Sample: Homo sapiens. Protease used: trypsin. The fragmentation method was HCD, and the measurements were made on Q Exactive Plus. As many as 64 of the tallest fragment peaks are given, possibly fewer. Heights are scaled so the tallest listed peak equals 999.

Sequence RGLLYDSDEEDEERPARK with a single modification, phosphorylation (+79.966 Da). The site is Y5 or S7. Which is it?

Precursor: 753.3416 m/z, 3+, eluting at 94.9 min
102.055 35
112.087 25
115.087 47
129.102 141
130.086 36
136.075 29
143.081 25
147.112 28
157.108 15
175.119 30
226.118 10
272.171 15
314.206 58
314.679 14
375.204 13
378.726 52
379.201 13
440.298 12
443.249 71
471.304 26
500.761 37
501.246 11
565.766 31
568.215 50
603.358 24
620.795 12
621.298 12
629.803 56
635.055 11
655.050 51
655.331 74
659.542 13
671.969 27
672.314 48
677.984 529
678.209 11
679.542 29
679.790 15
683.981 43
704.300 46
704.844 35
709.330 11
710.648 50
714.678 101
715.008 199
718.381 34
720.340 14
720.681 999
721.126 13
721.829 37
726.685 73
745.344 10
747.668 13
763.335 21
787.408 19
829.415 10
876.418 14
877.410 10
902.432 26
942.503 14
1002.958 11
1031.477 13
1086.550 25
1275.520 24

ion(s): b5 at 603.358 and b6 at 718.381 | fits: S7 | does not fit: Y5. The peptide is RGLLYDS[+79.9663]DEEDEERPARK, with the modification on S7.

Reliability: near certain, 99%
Fragment assignments: 147.112 (y1), 471.304 (y4), 314.206 (y5^2), 378.726 (y6^2), 443.249 (y7^2), 500.761 (y8^2), 629.803 (y10^2), 440.298 (b4), 603.358 (b5), 718.381 (b6), 129.102 (y1-18), 130.086 (y1-17), 620.795 (y10-18^2), 721.829 (y12-98^2), 787.408 (b7-98), 902.432 (b8-98), 1031.477 (b9-98), 720.681 (parent-98^3), 747.668 (parent-17^3), 102.055 (imm. E), 112.087 (imm. R-17), 136.075 (imm. Y), 621.298 (y10-18^2 13C)